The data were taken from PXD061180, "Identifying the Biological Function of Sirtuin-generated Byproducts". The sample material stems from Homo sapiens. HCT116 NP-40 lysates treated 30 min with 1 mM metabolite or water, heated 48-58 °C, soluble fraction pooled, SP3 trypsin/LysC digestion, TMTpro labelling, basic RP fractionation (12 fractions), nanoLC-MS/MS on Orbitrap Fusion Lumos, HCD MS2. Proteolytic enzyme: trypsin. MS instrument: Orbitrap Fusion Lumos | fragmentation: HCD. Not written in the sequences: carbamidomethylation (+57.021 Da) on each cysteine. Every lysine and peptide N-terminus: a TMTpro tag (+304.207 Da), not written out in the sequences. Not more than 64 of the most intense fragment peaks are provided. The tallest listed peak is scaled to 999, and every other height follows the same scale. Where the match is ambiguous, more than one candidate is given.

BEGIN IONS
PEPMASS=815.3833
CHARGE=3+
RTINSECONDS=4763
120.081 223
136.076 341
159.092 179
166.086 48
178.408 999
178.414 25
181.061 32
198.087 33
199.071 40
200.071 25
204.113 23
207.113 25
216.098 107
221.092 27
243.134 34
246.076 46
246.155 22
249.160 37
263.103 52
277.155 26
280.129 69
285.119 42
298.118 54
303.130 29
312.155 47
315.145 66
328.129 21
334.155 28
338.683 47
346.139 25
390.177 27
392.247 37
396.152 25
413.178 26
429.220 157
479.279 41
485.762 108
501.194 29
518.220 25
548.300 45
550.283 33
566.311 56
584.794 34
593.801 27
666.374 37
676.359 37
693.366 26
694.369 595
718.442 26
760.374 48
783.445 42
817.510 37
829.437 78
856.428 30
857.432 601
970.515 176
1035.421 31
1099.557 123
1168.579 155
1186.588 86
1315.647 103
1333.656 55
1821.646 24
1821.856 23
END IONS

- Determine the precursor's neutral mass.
  2443.128 Da, the result of (m/z minus 1.00728) times 3.

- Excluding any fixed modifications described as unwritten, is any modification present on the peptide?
  None.

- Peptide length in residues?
  It has 18 residues.

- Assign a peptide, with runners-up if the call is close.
  SSSQYIESFWQSSQSQNF
Confidence in the match: 0.99
Not ruled out: none found

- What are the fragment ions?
  - 120.081: immonium F
- 136.076: immonium Y
- 159.092: immonium W
- 166.086: y1
- 198.087: int. SQ-H2O
- 216.098: int. SQ
- 243.134: int. IE
- 249.160: int. YI-CO
- 263.103: y2-NH3
- 277.155: int. YI
- 280.129: y2
- 285.119: int. SSQ-H2O
- 303.130: int. SSQ
- 315.145: int. WQ
- 334.155: int. FW
- 390.177: y3-H2O
- 392.247: b1
- 479.279: b2
- 548.300: b3-H2O
- 566.311: b3
- 666.374: a4
- 676.359: b4-H2O
- 694.369: b4
- 829.437: a5
- 857.432: b5
- 970.515: b6
- 1099.557: b7
- 1168.579: b8-H2O
- 1186.588: b8
- 1315.647: b9-H2O
- 1333.656: b9
- 1821.856: b13

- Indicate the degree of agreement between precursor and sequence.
  Compared with the calculated m/z (815.3824), the error amounts to +1.1 ppm.

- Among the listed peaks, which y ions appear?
  y1 and y2.

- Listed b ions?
  b1, b2, b3, b4, b5, b6, b7, b8, b9 and b13.

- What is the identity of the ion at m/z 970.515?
  m/z 970.515 is due to b6, that is, the first 6 residues (SSSQYI), charge 1+.